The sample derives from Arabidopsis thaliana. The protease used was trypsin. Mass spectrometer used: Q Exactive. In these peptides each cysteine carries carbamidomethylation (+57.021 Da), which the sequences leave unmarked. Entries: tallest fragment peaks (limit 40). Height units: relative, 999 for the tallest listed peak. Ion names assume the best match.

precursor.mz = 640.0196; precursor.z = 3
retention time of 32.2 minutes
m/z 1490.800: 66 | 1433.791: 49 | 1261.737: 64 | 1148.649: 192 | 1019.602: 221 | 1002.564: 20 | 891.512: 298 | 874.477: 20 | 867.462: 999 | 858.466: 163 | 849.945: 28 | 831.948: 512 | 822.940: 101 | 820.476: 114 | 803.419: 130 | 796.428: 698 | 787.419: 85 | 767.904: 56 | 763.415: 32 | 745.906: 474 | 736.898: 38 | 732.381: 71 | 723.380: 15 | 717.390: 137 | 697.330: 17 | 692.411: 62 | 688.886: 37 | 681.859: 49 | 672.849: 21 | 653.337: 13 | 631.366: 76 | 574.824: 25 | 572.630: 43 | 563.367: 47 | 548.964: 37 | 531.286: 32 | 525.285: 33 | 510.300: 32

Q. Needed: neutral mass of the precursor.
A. 1917.037 Da. Working: subtract the proton mass 1.00728 from the m/z, then multiply by 3.

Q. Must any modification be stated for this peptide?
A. None.

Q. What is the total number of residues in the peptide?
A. Peptide length = 18 residues.

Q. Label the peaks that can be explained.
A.
y4	563.367
y5	692.411
y6	820.476
y7	891.512
y8	1019.602
y8^2	510.300
y9	1148.649
y9^2	574.824
y10	1261.737
y10^2	631.366
y11^2	688.886
y12	1433.791
y12^2	717.390
y13	1490.800
y13^2	745.906
y14^2	796.428
y15^2	831.948
y16^2	867.462
y7-NH3	874.477
y8-NH3	1002.564
y13-H2O^2	736.898
y14-H2O^2	787.419
y15-H2O^2	822.940
y16-H2O^2	858.466

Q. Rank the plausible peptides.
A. {"ALAATGGDLEKAQEFLRK": "99%"}

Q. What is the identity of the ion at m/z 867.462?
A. m/z 867.462 corresponds to y16^2, i.e. the last 16 residues (AATGGDLEKAQEFLRK), charge 2+.